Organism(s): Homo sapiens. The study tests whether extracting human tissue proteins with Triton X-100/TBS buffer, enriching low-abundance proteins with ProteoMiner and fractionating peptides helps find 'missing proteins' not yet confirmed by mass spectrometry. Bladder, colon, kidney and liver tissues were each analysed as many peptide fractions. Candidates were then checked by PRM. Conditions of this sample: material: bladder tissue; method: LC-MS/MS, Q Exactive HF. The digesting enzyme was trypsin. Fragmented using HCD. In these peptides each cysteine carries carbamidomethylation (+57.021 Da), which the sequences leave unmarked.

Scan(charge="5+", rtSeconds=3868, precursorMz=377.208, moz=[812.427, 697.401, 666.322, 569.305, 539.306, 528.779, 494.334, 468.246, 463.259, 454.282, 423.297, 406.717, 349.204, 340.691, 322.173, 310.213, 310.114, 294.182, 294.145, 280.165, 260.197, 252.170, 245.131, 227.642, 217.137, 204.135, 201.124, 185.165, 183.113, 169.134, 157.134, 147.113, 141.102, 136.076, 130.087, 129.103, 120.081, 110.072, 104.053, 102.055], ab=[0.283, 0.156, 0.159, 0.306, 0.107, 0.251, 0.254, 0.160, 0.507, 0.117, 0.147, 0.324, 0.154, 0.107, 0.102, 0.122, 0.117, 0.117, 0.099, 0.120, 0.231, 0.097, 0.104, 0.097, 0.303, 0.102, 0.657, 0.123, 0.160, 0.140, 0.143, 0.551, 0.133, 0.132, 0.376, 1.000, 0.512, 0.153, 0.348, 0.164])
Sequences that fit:
* DLKLENLMLDKDGHIK 65%
* DIKLENLMLDKDGHIK 35%
The sequence fits with Ile and with Leu.
Neutral mass: 1881.004 Da
Annotated peaks (top candidate):
| m/z | ion |
|---|---|
| 102.06 | immonium E |
| 104.05 | immonium M |
| 110.07 | immonium H |
| 129.10 | y1-H2O |
| 130.09 | y1-NH3 |
| 147.11 | y1 |
| 201.12 | a2 |
| 217.14 | int(LM-CO) |
| 227.64 | y4^2 |
| 245.13 | int(LM) |
| 260.20 | y2 |
| 310.11 | int(DGH) |
| 340.69 | y6-NH3^2 |
| 349.20 | y6^2 |
| 406.72 | y7^2 |
| 454.28 | y4 |
| 463.26 | y8^2 |
| 528.78 | y9^2 |
| 569.31 | y5 |
| 697.40 | y6 |
| 812.43 | y7 |